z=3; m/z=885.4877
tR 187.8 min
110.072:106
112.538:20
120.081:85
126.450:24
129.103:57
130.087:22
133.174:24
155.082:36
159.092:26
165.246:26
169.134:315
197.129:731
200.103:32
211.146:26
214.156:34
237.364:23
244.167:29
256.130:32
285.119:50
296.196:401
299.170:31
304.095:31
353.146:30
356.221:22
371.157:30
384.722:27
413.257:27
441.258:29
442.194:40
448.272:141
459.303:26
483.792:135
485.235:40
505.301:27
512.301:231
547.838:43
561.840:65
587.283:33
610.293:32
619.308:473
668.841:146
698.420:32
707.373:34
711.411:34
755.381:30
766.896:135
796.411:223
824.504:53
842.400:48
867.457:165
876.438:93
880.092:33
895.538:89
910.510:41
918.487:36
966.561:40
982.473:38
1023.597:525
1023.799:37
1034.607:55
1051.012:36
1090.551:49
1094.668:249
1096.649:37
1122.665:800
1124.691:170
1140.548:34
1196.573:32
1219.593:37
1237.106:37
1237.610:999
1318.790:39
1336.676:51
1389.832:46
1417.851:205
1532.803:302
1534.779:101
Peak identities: 285.119 -> y2; 485.235 -> y4; 796.411 -> y7; 867.457 -> y8; 982.473 -> y9; 1140.548 -> y11; 1237.610 -> y12; 619.308 -> y12^2+; 1336.676 -> y13; 668.841 -> y13^2+; 1532.803 -> y15; 766.896 -> y15^2+; 711.411 -> b7; 824.504 -> b8; 895.538 -> b9; 448.272 -> b9^2+; 966.561 -> b10; 483.792 -> b10^2+; 1023.597 -> b11; 512.301 -> b11^2+; 1122.665 -> b12; 561.840 -> b12^2+; 1318.790 -> b14; 1417.851 -> b15; 1219.593 -> y12-H2O; 610.293 -> y12-H2O^2+; 1094.668 -> a12; 155.082 -> internal-PG; 169.134 -> internal-VP-CO; 197.129 -> internal-VP; 200.103 -> internal-AAG; 211.146 -> internal-PI; 256.130 -> internal-PGT; 296.196 -> internal-VPV; 299.170 -> internal-AAGV; 371.157 -> internal-PGTD; 442.194 -> internal-PGTDA; 110.072 -> Imm-H
Sequences that fit: {"VEARAIAIAAGVPVVPGTDAPITSLHE": "high"}
Modified residues: none | Monoisotopic mass: 2653.4439 Da | Precursor error: -1.0 ppm | Backbone bonds with an ion: 14 of 26 | Residues whose order the peaks leave open: V1-A7, P13-V14, G17-T18, P21-T23, S24-L25, H26-E27

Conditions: The biological source of the sample is Homo sapiens. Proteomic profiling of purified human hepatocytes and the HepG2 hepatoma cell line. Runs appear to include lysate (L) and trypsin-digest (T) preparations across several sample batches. Sample details: method: Q Exactive, LC-MS/MS. Fragmentation technique: HCD.